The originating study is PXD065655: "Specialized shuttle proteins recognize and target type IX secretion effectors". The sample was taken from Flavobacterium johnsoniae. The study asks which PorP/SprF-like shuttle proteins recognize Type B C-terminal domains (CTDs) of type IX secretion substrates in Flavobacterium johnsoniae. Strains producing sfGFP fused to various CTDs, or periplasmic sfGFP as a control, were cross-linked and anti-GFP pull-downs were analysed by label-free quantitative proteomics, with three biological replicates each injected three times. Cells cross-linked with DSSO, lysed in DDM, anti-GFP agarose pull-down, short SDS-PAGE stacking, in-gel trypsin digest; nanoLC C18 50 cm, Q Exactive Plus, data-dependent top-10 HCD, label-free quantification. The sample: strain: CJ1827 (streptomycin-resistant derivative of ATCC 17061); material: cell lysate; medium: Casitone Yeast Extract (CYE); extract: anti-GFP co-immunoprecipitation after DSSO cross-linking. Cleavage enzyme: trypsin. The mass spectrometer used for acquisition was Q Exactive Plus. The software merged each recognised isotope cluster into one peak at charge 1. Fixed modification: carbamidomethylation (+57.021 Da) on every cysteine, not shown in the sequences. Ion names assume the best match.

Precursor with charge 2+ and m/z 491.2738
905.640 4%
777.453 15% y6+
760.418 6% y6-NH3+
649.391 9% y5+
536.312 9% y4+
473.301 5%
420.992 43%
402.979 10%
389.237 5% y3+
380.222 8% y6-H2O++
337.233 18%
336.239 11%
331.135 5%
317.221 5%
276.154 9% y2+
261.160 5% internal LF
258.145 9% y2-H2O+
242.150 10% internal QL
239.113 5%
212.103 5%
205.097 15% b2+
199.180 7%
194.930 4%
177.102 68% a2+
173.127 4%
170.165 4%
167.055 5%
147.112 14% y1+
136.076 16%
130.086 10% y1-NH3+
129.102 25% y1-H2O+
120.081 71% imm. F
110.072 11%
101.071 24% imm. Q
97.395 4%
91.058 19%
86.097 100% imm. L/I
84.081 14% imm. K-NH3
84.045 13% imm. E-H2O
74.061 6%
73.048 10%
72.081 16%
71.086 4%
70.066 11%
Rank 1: GFQLFLEK [secure]
Error: -0.1 ppm; Backbone bonds with an ion: 6 of 7; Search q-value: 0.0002; Protein's organism: Flavobacterium johnsoniae; Observed mass: 980.533 Da